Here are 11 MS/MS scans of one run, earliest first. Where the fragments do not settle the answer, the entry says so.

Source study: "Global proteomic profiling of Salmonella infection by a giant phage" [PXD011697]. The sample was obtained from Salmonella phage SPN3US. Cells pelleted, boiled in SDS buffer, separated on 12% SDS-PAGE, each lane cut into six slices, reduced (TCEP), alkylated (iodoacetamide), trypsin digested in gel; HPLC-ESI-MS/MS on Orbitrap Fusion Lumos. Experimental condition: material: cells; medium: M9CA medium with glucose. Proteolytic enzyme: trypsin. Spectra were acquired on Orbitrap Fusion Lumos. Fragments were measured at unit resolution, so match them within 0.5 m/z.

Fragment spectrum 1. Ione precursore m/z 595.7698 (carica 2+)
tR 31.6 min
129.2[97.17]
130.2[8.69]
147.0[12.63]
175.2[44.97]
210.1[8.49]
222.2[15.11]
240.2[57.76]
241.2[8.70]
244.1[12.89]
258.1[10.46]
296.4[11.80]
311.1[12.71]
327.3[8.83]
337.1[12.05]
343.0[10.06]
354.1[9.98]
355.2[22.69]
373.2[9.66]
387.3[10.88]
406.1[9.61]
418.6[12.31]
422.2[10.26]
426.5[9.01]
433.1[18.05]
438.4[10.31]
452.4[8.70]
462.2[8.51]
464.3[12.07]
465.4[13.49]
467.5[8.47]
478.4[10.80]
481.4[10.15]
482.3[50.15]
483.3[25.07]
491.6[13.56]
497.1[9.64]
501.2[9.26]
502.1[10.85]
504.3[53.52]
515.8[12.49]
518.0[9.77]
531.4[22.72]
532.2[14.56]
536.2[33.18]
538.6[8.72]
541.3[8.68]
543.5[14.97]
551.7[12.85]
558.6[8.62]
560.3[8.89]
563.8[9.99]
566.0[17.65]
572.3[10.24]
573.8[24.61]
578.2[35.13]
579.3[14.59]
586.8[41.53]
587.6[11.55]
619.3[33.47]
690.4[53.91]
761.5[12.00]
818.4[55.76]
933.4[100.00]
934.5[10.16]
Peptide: EKDGAADAE(me)DR
Assignment confidence: moderate, 75%
Other possibilities: EKDGAADAED(me)R (very low, 10%)
The doubt is over which residue is modified.
Precursor neutral mass: 1189.525 Da
Annotated peaks, taking the likeliest candidate: 175.2 [y_1], 240.2 [b_2-18], 258.1 [b_2], 355.2 [b_3-18], 373.2 [b_3], 433.1 [y_3], 467.5 [y_9^2+], 501.2 [b_5], 504.3 [y_4], 531.4 [y_10^2+], 572.3 [b_6], 586.8 [prec-18^2+], 619.3 [y_5], 690.4 [y_6], 761.5 [y_7], 818.4 [y_8], 933.4 [y_9], 934.5 [y_9 isotope]

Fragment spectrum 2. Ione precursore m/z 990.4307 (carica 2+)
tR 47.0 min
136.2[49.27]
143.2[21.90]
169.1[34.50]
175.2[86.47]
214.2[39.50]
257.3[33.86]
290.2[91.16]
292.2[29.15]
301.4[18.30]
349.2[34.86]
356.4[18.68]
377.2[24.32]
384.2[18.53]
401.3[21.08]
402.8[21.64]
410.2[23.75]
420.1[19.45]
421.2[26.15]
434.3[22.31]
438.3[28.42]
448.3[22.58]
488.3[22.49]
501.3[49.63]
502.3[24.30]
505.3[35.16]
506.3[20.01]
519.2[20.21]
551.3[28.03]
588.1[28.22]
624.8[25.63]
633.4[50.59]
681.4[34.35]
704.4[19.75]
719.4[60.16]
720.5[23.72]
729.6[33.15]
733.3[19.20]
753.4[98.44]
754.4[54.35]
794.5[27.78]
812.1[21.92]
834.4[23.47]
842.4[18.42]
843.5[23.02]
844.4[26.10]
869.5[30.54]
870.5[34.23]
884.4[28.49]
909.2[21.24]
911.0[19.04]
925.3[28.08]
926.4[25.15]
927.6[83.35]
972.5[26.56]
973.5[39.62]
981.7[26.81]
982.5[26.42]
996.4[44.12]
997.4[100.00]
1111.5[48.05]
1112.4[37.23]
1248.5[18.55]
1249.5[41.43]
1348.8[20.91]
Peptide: AAAYQQVHN(deam)AGDAYNDDR
Assignment confidence: high, 90%
Other possibilities: n/a
Formula: C82H118N26O32; Precursor mass error: +3.2 ppm; Share of listed intensity explained: 44%; Bond coverage: 13 of 17; From protein: Uncharacterized protein (SPN3US_0078, G5DEH1); Precursor neutral mass: 1978.847 Da; Residues whose order the peaks leave open: G11-D12, A13-Y14, N15-D16
Annotated peaks: 136.2 [immonium Y], 143.2 [b_2], 175.2 [y_1], 214.2 [b_3], 290.2 [y_2], 349.2 [a_4], 377.2 [b_4], 488.3 [b_5-17], 501.3 [y_4-18], 505.3 [b_5], 519.2 [y_4], 624.8 [y_11^2+], 633.4 [b_6], 704.4 [a_7], 753.4 [y_6], 754.4 [y_6 isotope], 869.5 [b_8], 925.3 [y_8], 981.7 [prec-18^2+], 996.4 [y_9], 1111.5 [y_10], 1112.4 [y_10 isotope], 1248.5 [y_11]

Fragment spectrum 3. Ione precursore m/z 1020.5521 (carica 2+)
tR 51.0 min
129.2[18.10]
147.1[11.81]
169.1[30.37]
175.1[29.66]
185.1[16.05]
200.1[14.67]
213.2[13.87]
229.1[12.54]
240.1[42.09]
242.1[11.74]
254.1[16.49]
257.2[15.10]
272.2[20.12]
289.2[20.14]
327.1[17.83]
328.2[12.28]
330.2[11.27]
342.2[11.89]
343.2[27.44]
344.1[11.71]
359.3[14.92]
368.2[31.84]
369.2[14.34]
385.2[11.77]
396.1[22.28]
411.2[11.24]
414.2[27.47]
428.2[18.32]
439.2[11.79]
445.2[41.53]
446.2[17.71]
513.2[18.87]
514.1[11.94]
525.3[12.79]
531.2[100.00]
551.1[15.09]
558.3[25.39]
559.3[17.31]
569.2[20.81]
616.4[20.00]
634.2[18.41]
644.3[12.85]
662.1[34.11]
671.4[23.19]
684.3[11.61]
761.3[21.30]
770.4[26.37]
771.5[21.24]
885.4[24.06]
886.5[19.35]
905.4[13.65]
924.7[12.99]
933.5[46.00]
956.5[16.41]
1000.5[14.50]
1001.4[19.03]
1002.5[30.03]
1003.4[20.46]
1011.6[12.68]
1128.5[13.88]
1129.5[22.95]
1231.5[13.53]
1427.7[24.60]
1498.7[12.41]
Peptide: SSPAAQAGLQKDDVIIGVNR isolated at M+1
Assignment confidence: high, 90%
Other possibilities: SSPAAQAGLQ(deam)KDDVIIGVNR (very low, 10%)
A deamidated peptide is hard to tell from a heavier isotope of the unmodified one.
Formula: C86H147N27O30; Share of listed intensity explained: 29%; Bond coverage: 11 of 19; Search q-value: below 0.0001; Precursor neutral mass: 2039.090 Da (M+1 peak); Residues whose order the peaks leave open: S1-P3, Q6-Q10, G17-V18, N19-R20
Annotated peaks, taking the likeliest candidate: 147.1 [a_2], 175.1 [b_2 or y_1], 254.1 [b_3-18], 272.2 [b_3], 289.2 [y_2], 343.2 [b_4], 396.1 [b_5-18], 414.2 [b_5], 428.2 [y_4-17], 445.2 [y_4], 525.3 [b_6-17], 558.3 [y_5], 671.4 [y_6], 770.4 [y_7], 885.4 [y_8], 1000.5 [y_9], 1128.5 [y_10]

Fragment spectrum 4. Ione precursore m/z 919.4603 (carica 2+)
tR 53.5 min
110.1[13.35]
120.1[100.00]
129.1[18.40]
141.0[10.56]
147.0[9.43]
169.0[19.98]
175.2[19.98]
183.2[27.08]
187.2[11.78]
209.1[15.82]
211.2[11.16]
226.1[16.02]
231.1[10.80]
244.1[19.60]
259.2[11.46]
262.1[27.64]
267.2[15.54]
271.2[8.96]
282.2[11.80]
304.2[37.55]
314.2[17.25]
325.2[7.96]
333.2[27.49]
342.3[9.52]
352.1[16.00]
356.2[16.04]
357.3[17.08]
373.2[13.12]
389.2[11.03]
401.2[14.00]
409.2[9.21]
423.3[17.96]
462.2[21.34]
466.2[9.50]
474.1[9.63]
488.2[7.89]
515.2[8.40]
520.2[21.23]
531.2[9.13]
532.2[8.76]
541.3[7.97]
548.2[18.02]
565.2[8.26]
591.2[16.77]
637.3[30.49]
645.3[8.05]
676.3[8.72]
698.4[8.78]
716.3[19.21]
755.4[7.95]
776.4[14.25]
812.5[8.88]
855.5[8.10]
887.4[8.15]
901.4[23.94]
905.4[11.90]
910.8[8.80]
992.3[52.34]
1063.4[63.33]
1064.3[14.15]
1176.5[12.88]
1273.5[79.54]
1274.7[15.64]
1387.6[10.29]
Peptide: VGFFNPIASEK(cam)EEGTR
Assignment confidence: moderate, 75%
Other possibilities: n/a
Precursor neutral mass: 1836.906 Da
Annotated peaks: 120.1 [immonium F], 129.1 [a_2], 175.2 [y_1], 259.2 [y_2-17], 304.2 [b_3], 333.2 [y_3], 423.3 [a_4], 462.2 [y_4], 548.2 [b_5-17], 565.2 [b_5], 591.2 [y_5], 637.3 [y_11^2+], 645.3 [b_6-17], 776.4 [y_6], 887.4 [y_7-18], 905.4 [y_7], 992.3 [y_8], 1063.4 [y_9], 1064.3 [y_9 isotope], 1176.5 [y_10], 1273.5 [y_11], 1274.7 [y_11 isotope], 1387.6 [y_12]

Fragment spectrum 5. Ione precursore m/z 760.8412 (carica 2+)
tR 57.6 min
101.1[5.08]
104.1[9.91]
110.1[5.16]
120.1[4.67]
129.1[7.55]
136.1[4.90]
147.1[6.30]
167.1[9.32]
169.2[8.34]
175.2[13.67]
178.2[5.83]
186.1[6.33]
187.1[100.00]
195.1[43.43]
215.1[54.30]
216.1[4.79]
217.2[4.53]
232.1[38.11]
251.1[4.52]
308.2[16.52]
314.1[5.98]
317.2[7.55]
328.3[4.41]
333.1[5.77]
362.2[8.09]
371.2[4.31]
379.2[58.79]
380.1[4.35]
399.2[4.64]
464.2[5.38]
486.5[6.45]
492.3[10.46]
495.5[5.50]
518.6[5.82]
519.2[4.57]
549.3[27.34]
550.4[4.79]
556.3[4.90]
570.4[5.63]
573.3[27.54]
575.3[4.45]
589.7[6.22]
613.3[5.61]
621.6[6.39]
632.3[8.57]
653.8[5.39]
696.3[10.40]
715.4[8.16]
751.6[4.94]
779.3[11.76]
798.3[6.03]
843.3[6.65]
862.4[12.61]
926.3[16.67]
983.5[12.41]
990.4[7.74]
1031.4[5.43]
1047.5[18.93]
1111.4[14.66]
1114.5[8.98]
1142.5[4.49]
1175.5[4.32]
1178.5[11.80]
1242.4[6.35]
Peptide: TLMGQM(ox)M(diox)MGIFGR
Assignment confidence: low, 40%
Other possibilities: TLMGQM(ox)MM(diox)GIFGR (very low, 25%); TLMGQMM(diox)M(ox)GIFGR (very low, 20%)
The doubt is over which residue is modified.
From protein: Uncharacterized protein (SPN3US_0022, G5DEB5); Precursor neutral mass: 1519.668 Da
Annotated peaks, taking the likeliest candidate: 104.1 [immonium M], 120.1 [immonium F], 175.2 [y_1], 187.1 [a_2], 215.1 [b_2], 232.1 [y_2], 328.3 [b_3-18], 362.2 [y_3-17], 379.2 [y_3], 380.1 [y_3 isotope], 492.3 [y_4], 549.3 [y_5], 550.4 [y_5 isotope], 653.8 [y_11^2+], 843.3 [y_7], 990.4 [y_8], 1114.5 [a_10], 1142.5 [b_10], 1175.5 [y_10]

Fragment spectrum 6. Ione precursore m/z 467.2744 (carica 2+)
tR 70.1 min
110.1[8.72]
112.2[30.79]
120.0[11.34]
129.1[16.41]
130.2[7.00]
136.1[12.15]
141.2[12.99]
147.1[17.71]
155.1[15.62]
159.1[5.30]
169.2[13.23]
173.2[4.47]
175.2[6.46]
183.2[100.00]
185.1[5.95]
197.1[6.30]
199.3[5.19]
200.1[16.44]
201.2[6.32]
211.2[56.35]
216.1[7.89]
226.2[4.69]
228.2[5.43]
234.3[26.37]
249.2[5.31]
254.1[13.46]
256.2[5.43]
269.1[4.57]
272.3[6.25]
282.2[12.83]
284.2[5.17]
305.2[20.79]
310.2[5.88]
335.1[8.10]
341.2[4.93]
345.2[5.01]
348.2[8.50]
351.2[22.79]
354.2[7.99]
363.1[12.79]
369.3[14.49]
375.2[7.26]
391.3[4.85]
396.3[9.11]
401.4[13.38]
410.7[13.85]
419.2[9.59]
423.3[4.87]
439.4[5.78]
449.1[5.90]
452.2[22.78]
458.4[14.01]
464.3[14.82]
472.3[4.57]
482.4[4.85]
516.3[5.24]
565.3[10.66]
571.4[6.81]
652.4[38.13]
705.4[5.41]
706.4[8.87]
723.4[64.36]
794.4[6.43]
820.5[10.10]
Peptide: (+26)-LAASLFASK
Assignment confidence: high, 85%
Other possibilities: n/a
Precursor mass error: +1.2 ppm; Share of listed intensity explained: 64%; Bond coverage: 8 of 8; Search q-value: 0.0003; From protein: Uncharacterized protein (SPN3US_0022, G5DEB5); Precursor neutral mass: 932.534 Da; Residues whose order the peaks leave open: none
Annotated peaks: 112.2 [a_1], 120.0 [immonium F], 129.1 [y_1-18], 147.1 [y_1], 183.2 [a_2], 211.2 [b_2], 216.1 [y_2-18], 234.3 [y_2], 254.1 [a_3], 282.2 [b_3], 305.2 [y_3], 341.2 [a_4], 351.2 [b_4-18], 369.3 [b_4], 452.2 [y_4], 458.4 [prec-18^2+], 464.3 [b_5-18], 482.4 [b_5], 565.3 [y_5], 652.4 [y_6], 705.4 [y_7-18], 706.4 [y_7-17], 723.4 [y_7], 794.4 [y_8]

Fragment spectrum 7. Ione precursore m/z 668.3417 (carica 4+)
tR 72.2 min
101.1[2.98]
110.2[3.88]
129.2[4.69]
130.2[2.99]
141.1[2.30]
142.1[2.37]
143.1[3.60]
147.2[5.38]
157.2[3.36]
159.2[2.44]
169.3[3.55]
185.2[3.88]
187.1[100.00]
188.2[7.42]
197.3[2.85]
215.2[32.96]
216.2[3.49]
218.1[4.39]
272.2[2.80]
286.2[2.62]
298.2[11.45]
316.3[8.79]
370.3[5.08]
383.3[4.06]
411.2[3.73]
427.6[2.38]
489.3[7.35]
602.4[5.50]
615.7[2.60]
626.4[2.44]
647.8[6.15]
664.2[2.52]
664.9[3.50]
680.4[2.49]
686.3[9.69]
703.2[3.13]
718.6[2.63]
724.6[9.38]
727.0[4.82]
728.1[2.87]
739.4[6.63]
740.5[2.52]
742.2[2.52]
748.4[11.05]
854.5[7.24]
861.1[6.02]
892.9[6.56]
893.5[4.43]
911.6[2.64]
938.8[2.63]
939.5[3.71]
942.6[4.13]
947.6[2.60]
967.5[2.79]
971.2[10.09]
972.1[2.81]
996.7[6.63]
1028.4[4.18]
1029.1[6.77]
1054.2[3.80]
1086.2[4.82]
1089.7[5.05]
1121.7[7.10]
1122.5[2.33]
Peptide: TLTIADN(deam)GVGM(ox)NRDEVIDHLGTIAK
Assignment confidence: high, 90%
Other possibilities: n/a
Formula: C112H188N32O41S; Precursor mass error: +1.7 ppm; Share of listed intensity explained: 60%; Bond coverage: 14 of 24; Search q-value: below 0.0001; Precursor neutral mass: 2669.338 Da; Residues whose order the peaks leave open: T1-L2, V9-V16, G21-I23
Annotated peaks: 147.2 [y_1], 187.1 [a_2], 215.2 [b_2], 218.1 [y_2], 298.2 [b_3-18], 316.3 [b_3], 489.3 [y_5], 602.4 [y_6], 686.3 [y_19^3+], 724.6 [y_20^3+], 739.4 [y_7], 740.5 [y_7 isotope], 748.4 [y_21^3+], 854.5 [y_8], 942.6 [y_17^2+], 967.5 [y_9], 971.2 [y_18^2+], 1086.2 [y_20^2+], 1121.7 [y_21^2+]

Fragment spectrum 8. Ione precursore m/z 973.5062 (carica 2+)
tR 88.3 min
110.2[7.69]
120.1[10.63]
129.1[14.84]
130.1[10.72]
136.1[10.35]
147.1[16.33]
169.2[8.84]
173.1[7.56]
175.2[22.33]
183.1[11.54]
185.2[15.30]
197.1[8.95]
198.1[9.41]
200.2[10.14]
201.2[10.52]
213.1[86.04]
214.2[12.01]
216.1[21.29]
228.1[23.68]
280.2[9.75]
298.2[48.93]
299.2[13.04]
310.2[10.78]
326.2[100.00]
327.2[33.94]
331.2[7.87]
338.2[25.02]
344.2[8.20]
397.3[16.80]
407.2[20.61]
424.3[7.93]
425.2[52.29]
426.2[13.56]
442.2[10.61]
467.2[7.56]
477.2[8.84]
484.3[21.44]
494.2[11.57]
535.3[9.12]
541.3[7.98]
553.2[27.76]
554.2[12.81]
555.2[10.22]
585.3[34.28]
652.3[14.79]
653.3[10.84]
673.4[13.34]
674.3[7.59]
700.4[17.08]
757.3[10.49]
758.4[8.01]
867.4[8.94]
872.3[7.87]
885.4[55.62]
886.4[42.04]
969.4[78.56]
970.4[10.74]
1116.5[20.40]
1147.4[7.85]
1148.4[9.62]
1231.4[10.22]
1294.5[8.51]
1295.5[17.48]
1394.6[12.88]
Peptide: (+26)-EGIVQVFFDPDRADALK
Assignment confidence: high, 85%
Other possibilities: n/a
Precursor mass error: +1.7 ppm; Share of listed intensity explained: 46%; Bond coverage: 10 of 16; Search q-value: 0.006; Precursor neutral mass: 1944.998 Da; Residues whose order the peaks leave open: E1-G2, F8-D9, P10-D11, R12-D14, A15-L16
Annotated peaks: 120.1 [immonium F], 129.1 [y_1-18], 147.1 [y_1], 185.2 [a_2], 213.1 [b_2], 298.2 [a_3], 326.2 [b_3], 331.2 [y_3], 397.3 [a_4], 407.2 [b_4-18], 425.2 [b_4], 426.2 [b_4 isotope], 535.3 [b_5-18], 553.2 [b_5], 554.2 [b_5 isotope], 652.3 [b_6], 673.4 [y_6], 674.3 [y_6 isotope], 867.4 [y_15^2+ or y_8-18], 885.4 [y_8], 1147.4 [y_10]

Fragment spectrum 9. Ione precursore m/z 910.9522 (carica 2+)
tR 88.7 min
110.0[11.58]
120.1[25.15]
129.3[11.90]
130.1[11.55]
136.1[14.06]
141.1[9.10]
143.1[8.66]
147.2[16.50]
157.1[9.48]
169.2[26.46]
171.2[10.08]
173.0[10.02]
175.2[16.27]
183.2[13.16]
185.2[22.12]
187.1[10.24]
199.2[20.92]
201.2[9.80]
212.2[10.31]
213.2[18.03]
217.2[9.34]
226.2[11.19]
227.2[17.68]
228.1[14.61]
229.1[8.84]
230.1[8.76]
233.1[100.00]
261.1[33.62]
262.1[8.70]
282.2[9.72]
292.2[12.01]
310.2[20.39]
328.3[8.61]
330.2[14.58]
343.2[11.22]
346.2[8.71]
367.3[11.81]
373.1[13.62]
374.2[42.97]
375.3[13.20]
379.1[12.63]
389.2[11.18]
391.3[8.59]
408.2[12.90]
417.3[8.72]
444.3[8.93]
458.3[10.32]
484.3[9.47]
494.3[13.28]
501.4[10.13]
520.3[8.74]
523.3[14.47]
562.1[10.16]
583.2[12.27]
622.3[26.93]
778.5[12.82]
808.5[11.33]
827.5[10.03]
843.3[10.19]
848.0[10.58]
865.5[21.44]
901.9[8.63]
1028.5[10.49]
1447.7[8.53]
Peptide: M(ox)IIGGFSAYSGVVDW(kyn)AK
Assignment confidence: high, 90%
Other possibilities: n/a
Formula: C83H125N19O25S; Precursor mass error: +4.6 ppm; Share of listed intensity explained: 41%; Bond coverage: 9 of 16; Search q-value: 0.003; Precursor neutral mass: 1819.890 Da; Residues whose order the peaks leave open: M1-I2, G4-A8, G11-V12, W15-A16
Annotated peaks: 120.1 [immonium F], 136.1 [immonium Y], 147.2 [y_1], 201.2 [y_2-17], 233.1 [a_2], 261.1 [b_2], 346.2 [a_3], 374.2 [b_3], 375.3 [b_3 isotope], 391.3 [y_3-17], 408.2 [y_3], 523.3 [y_4], 622.3 [y_5], 778.5 [y_7], 865.5 [y_8], 901.9 [prec-18^2+], 1028.5 [y_9], 1447.7 [y_14]

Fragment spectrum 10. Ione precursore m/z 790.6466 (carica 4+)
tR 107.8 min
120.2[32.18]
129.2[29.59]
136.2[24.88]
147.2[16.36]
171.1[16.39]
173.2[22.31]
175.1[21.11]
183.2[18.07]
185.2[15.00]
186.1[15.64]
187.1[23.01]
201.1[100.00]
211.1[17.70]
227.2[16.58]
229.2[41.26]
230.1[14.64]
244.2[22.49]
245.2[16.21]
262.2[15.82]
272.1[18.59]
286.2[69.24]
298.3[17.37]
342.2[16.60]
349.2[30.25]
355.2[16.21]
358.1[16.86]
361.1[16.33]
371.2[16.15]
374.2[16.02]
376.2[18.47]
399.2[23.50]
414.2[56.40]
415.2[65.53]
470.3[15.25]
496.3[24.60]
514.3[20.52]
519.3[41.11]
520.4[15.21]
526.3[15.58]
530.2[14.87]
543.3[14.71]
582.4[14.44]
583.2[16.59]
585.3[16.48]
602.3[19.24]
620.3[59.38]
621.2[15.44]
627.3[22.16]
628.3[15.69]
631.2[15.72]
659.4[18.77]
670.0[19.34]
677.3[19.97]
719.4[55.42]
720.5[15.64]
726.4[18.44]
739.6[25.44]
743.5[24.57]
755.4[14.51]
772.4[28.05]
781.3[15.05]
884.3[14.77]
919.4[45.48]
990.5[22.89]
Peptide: DLGLDLADNTADVDKPLSDSLAEAVTGLSDK isolated at M+1
Assignment confidence: high, 85%
Other possibilities: n/a
Formula: C133H220N34O54; Share of listed intensity explained: 47%; Bond coverage: 13 of 30; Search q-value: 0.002; From protein: Uncharacterized protein (SPN3US_0169, G5DER2); Precursor neutral mass: 3158.557 Da (M+1 peak); Residues whose order the peaks leave open: D1-L2, A7-L21, E23-A24, G27-L28
Annotated peaks: 147.2 [y_1], 175.1 [y_3^2+], 201.1 [a_2], 211.1 [b_2-18], 229.2 [b_2], 244.2 [y_2-18], 262.2 [y_2], 286.2 [b_3], 349.2 [y_3], 371.2 [a_4], 399.2 [b_4], 514.3 [b_5], 519.3 [y_5], 520.4 [y_5 isotope], 602.3 [y_6-18], 620.3 [y_6], 621.2 [y_6 isotope], 627.3 [b_6], 719.4 [y_7], 720.5 [y_7 isotope], 772.4 [y_8-18], 919.4 [y_9], 990.5 [y_10]

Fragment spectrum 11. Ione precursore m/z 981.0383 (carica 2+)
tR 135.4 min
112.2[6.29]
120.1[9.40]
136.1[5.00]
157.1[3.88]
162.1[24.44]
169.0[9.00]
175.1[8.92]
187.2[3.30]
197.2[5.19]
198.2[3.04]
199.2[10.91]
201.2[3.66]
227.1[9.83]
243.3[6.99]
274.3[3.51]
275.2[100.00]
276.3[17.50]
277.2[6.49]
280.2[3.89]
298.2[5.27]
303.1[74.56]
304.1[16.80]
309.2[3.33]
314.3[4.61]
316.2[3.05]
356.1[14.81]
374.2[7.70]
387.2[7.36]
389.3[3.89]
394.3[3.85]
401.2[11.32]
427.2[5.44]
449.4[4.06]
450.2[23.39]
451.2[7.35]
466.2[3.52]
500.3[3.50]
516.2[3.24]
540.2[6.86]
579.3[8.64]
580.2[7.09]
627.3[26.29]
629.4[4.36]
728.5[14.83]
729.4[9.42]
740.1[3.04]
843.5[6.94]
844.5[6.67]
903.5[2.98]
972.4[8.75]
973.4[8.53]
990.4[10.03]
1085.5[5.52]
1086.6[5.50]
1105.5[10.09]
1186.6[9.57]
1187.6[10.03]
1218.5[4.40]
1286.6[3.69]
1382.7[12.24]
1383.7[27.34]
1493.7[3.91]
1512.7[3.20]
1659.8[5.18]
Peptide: (+26)-LYFEPVTLEDVLEIVR
Assignment confidence: high, 90%
Other possibilities: n/a
Precursor mass error: +3.2 ppm; Share of listed intensity explained: 48%; Bond coverage: 12 of 15; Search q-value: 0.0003; Precursor neutral mass: 1960.062 Da; Residues whose order the peaks leave open: L1-Y2, P5-V6, L8-E9
Annotated peaks: 112.2 [a_1], 120.1 [immonium F], 136.1 [immonium Y], 157.1 [y_1-18], 175.1 [y_1], 274.3 [y_2], 275.2 [a_2], 303.1 [b_2], 387.2 [y_3], 450.2 [b_3], 451.2 [b_3 isotope], 516.2 [y_4], 579.3 [b_4], 629.4 [y_5], 728.5 [y_6], 843.5 [y_7], 1085.5 [y_9], 1186.6 [y_10], 1382.7 [y_12], 1659.8 [a_14]